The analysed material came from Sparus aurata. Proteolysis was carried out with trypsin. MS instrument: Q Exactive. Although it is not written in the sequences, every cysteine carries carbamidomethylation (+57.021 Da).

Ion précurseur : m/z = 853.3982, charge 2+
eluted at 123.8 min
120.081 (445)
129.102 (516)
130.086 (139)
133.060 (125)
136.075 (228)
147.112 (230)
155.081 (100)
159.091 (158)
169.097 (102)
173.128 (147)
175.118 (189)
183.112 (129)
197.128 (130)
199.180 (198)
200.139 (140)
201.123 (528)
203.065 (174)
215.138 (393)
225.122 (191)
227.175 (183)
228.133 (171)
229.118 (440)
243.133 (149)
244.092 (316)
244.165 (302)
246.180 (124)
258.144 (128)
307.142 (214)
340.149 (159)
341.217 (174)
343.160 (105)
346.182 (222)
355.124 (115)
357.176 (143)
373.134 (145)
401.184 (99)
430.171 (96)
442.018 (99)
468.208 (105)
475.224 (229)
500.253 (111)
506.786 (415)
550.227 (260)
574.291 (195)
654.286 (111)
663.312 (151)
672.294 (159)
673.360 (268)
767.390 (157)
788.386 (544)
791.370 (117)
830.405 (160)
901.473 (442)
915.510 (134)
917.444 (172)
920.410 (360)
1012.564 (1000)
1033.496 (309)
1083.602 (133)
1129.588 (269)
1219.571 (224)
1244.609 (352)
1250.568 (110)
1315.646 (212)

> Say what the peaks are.
y1 +R = 175.118 | y3 +GN = 346.182 | y4 +E = 475.224 | y5 +V = 574.291 | y6 +V = 673.360 | y7 +D = 788.386 | y8 +I = 901.473 | y10 +DL = 1129.588 | y11 +D = 1244.609 | y12 +A = 1315.646 | b2 +SD = 203.065 | b4-H2O = 373.134

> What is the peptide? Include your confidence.
SDSTADDLIDVVEGNR (99%)

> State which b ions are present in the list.
b2.

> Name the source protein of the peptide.
Developmentally-regulated GTP-binding protein 1 (DRG1, A0A671YBN4), residues 224 to 239.

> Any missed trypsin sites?
The peptide contains none.

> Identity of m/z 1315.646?
m/z 1315.646 = y12; the last 12 residues (ADDLIDVVEGNR), charge 1+.